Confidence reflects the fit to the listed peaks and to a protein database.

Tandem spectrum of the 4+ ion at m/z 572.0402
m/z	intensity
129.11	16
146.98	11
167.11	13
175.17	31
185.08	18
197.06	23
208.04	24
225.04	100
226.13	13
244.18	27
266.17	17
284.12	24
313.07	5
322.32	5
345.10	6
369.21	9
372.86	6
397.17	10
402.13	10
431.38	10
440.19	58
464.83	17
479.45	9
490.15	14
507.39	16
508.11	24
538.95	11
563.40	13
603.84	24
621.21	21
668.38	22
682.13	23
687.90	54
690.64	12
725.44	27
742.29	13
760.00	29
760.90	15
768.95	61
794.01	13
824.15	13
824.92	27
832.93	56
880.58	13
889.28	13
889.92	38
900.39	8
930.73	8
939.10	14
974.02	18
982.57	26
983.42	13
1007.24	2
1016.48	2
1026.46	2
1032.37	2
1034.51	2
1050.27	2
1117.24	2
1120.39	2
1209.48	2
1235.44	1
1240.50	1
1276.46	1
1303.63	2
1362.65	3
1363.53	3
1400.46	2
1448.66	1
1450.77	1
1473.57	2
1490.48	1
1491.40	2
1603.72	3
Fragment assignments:
175.17  y1 +R
431.38  y6++
603.84  y9++ +SEE
668.38  y10++ +E
725.44  y11++ +N
768.95  y12++ +S
832.93  y13++ +Q
889.92  y14++ +I
939.10  y15++ +V
982.57  y16++ +S
687.90  y17+++ +P
225.04  b2 +SH
322.32  b3 +P
508.11  b5 +SV
621.21  b6 +I
313.07  y2-H2O
760.00  y12-H2O++
880.58  y14-H2O++
930.73  y15-NH3++
490.15  b5-H2O
197.06  a2
440.19  y10-H2O+++ or y10-NH3+++
Likeliest peptide: SHPSVIQSNESEEVRQFRR
Match probability: 99%
PTMs: none
Elemental formula: C95H153N33O33
Precursor mass error: +0.4 ppm
Share of listed intensity explained: 58%
Order not fixed by the main ion series: S1-H2, S11-E13, V14-R18

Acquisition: Source species: Xenopus laevis. Digestion of the proteins employed trypsin. The measurements used Orbitrap Fusion as the mass spectrometer and HCD for fragmentation. Fragment tolerance: 0.5 m/z.